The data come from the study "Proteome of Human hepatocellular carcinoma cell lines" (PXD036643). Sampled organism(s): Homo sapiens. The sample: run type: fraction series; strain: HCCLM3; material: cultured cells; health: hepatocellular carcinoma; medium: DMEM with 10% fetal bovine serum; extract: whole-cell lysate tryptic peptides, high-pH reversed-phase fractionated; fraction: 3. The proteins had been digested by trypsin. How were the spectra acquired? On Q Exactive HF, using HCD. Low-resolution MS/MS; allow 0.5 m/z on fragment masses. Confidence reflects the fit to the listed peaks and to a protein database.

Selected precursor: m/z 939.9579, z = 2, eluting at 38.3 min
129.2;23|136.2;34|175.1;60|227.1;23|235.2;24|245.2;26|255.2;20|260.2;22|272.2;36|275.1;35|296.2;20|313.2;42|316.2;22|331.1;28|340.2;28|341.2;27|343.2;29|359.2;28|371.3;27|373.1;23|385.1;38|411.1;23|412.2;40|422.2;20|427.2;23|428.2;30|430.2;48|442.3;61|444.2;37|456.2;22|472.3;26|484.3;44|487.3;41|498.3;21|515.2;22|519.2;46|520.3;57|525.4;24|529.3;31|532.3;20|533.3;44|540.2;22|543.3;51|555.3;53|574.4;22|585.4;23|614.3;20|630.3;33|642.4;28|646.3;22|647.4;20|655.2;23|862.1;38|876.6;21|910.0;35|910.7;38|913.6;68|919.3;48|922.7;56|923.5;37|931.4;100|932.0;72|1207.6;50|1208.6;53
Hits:
- RRDEDMLYSPELAQR [99%]
Modified residues: none
Theoretical neutral mass: 1877.9054 Da
Precursor error: -2.2 ppm
Intensity explained: 23%
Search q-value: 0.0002
Protein match: WW domain-binding protein 11 (WBP11, Q9Y2W2)
Location: 229-243
Species: Homo sapiens
Precursor neutral mass: 1877.901 Da
Ion assignments:
129.2	a1
136.2	imm. Y
175.1	y1
296.2	b2-NH3
313.2	b2
411.1	b3-NH3
428.2	b3
487.3	y4
540.2	b4-NH3
655.2	b5-NH3
862.1	y14^2
931.4	prec-H2O^2
1207.6	y10